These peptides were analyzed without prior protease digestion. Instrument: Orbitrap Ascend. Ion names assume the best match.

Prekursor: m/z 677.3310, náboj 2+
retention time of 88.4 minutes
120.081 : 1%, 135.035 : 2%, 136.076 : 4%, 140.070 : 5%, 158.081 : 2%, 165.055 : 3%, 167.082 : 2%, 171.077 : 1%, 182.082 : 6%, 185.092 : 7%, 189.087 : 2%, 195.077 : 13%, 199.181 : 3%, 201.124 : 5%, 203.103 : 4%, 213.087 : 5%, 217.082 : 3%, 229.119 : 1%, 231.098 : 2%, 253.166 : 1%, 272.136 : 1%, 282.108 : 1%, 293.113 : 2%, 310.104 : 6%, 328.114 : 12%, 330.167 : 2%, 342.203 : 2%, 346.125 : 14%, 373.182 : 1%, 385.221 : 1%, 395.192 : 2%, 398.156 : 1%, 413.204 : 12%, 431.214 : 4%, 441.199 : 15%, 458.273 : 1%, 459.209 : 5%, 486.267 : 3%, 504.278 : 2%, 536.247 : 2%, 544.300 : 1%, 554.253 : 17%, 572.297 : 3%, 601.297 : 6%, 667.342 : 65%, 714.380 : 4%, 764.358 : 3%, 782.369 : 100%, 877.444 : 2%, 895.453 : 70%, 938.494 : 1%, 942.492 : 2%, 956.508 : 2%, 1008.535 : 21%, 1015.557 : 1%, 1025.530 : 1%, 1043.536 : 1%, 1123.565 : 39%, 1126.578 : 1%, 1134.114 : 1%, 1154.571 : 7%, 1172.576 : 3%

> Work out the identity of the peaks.
imm. Y	136.076
y(1)	182.082
internal TD-CO	189.087
internal DL-CO	201.124
a(2)	203.103
b(2)-H2O	213.087
internal TD	217.082
internal DL	229.119
b(2)	231.098
y(2)-H2O	293.113
b(3)-H2O	328.114
internal TDL	330.167
internal DLL	342.203
b(3)	346.125
internal RSE	373.182
internal DIR	385.221
y(3)	398.156
a(4)	431.214
b(4)-H2O	441.199
b(4)	459.209
internal IRSE	486.267
y(4)-H2O	536.247
a(5)	544.300
y(4)	554.253
b(5)	572.297
y(5)	667.342
y(6)-H2O	764.358
y(6)	782.369
y(7)-H2O	877.444
y(7)	895.453
b(8)-H2O	938.494
b(8)	956.508
y(8)	1008.535
b(9)-H2O	1025.530
b(9)	1043.536
y(9)	1123.565
b(10)-H2O	1154.571
b(10)	1172.576

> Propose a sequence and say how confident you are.
ETDLLDIRSEY (confident, 99%)

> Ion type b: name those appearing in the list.
b2, b3, b4, b5, b8, b9 and b10.

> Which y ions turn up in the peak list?
y1, y3, y4, y5, y6, y7, y8 and y9.

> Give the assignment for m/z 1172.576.
m/z 1172.576: b(10), the first 10 residues (ETDLLDIRSE), charge 1+.

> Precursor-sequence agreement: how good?
The error is +1.1 ppm, given a calculated m/z of 677.3303.